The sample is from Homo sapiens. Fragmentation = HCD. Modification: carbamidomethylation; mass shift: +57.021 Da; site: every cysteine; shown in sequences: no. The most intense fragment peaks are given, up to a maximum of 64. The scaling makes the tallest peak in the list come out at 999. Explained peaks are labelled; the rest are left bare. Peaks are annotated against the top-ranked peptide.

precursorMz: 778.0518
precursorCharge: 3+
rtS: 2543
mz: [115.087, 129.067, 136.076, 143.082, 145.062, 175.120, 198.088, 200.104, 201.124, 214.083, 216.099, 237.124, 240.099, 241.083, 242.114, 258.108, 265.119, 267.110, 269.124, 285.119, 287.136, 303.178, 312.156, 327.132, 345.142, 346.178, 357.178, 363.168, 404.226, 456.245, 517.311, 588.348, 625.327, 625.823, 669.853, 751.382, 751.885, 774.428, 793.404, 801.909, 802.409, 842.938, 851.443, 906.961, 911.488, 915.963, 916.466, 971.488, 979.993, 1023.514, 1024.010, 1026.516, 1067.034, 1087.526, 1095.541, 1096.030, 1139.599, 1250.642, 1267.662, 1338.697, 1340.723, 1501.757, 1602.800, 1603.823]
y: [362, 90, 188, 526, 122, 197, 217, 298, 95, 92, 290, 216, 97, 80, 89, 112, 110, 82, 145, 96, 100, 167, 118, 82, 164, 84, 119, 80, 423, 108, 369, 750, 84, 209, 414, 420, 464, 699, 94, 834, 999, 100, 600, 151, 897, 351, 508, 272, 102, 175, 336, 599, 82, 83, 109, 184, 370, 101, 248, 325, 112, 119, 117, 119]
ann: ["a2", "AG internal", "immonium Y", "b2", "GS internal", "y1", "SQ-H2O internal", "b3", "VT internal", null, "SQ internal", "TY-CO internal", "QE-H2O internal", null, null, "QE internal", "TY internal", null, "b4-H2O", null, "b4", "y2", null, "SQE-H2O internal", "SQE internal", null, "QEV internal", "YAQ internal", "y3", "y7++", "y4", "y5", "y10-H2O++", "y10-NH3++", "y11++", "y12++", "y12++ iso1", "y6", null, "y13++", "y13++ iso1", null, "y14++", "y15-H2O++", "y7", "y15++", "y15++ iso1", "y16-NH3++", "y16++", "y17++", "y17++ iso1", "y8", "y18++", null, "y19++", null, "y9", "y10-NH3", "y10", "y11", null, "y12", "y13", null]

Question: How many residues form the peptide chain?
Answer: Residue count: 21.

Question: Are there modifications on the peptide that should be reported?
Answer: No, nothing to report.

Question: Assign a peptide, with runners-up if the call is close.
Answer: AAGSSQEVTYAQLDHWALTQR
Assignment confidence: almost certain, 99%
Runners-up: none